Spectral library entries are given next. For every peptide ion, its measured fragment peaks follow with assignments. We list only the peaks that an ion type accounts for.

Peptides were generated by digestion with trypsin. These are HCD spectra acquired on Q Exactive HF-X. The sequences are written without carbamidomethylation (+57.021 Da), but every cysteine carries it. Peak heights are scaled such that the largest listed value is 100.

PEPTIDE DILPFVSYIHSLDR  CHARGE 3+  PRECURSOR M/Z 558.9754
110.073	5	immonium H
120.083	9	immonium F
175.122	13	y1
201.126	100	a2
211.147	4	LP internal
217.137	38	PF-CO internal
219.152	6	FV-CO internal
229.122	62	b2
245.132	45	PF internal
247.147	3	FV internal
314.169	8	y5^2
342.207	4	b3
344.201	11	PFV internal
358.216	3	LPF internal
431.237	4	PFVS internal
445.241	23	y11^3
452.245	3	y7^2
490.269	17	y4
495.760	10	y8^2
545.295	16	y9^2
594.300	4	PFVSY internal
618.830	13	y10^2
627.330	24	y5
667.357	26	y11^2
723.898	4	y12^2
740.416	15	y6
903.485	10	y7
990.513	31	y8
1089.582	19	y9
1236.648	7	y10
ID confidence: 99%

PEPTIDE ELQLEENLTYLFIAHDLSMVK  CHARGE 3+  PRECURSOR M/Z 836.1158
101.073	51	immonium Q
120.083	19	immonium F
130.088	13	y1-NH3
136.077	15	immonium Y
147.116	16	y1
214.158	16	LQ-CO internal
215.142	64	a2
225.126	41	b2-H2O
242.154	27	LQ internal
243.137	19	b2
353.186	100	b3-H2O
371.197	34	b3
466.270	13	b4-H2O
769.419	18	y13^2
829.431	16	y7
830.438	21	precursor-NH3^3
900.466	36	y8
947.503	43	y16^2
1012.024	28	y17^2
1013.553	23	y9
1160.628	30	y10
ID confidence: 99%

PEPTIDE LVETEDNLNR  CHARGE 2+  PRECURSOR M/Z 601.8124
175.122	45	y1
185.168	100	a2
213.163	42	b2
289.166	10	y2
516.296	17	y4
631.325	19	y5
760.370	16	y6
861.418	37	y7
972.452	16	y8-H2O
990.463	74	y8
1089.534	8	y9
ID confidence: 99%